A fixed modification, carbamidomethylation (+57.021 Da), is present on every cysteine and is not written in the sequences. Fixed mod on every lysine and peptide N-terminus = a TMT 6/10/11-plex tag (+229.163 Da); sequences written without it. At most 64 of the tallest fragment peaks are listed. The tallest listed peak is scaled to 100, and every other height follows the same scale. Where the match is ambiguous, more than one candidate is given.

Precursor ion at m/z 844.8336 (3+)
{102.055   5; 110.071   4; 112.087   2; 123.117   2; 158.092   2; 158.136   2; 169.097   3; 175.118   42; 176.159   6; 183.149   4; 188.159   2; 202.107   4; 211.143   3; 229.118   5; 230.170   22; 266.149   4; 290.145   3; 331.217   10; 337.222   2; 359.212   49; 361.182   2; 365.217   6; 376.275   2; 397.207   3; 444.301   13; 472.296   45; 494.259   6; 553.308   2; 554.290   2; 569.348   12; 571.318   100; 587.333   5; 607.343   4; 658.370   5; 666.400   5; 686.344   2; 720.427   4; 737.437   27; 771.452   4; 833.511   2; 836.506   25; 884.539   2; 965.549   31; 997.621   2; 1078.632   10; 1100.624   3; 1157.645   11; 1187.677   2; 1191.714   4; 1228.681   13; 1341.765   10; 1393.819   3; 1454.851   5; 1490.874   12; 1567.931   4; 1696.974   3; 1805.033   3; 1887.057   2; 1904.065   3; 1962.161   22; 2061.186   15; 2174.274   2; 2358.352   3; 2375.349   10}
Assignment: ELPPAVELLLAGGKDPLADR
Match probability: 99%
Calculated mass: 2531.4729 Da
Mass error: +2.4 ppm
Explained intensity: 88%
Backbone bonds with an ion: 17 of 19
Observed mass: 2531.479 Da
Ion assignments: y1 = 175.118, y2 = 290.145, y3 = 361.182, y5 = 571.318, y6 = 686.344, y8 = 1100.624, y9 = 1157.645, y10 = 1228.681, y11 = 1341.765, y12 = 1454.851, y13 = 1567.931, y14 = 1696.974, y18 = 2061.186, y19 = 2174.274, b1 = 359.212, b2 = 472.296, b3 = 569.348, b4 = 666.400, b5 = 737.437, b6 = 836.506, b7 = 965.549, b8 = 1078.632, b9 = 1191.714, b15 = 1962.161, b19 = 2358.352, y1-NH3 = 158.092, y5-H2O = 553.308, y5-NH3 = 554.290, a1 = 331.217, a2 = 444.301, int(PA) = 169.097, int(LP-CO) = 183.149, int(LP) = 211.143, int(VE) = 229.118, int(PPA) = 266.149, int(PPAV) = 365.217, int(PAVE) = 397.207, int(PPAVE) = 494.259, int(GGKD) = 587.333, int(PPAVEL) = 607.343, imm E = 102.055, imm R-NH3 = 112.087, tag ion = 230.170

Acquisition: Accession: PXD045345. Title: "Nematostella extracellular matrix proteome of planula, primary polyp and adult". Taxon: Nematostella vectensis. The study defines the extracellular matrix proteome (matrisome) of the sea anemone Nematostella vectensis and how it changes across life stages. Decellularized mesoglea from planula larvae (3 dpf), primary polyps (10 dpf) and adults was analysed in biological triplicates by TMT9plex quantitative proteomics with high pH fractionation. Conditions of this sample: material: decellularized mesoglea (extracellular matrix). Protein cleavage by trypsin. Instrument used: Q Exactive.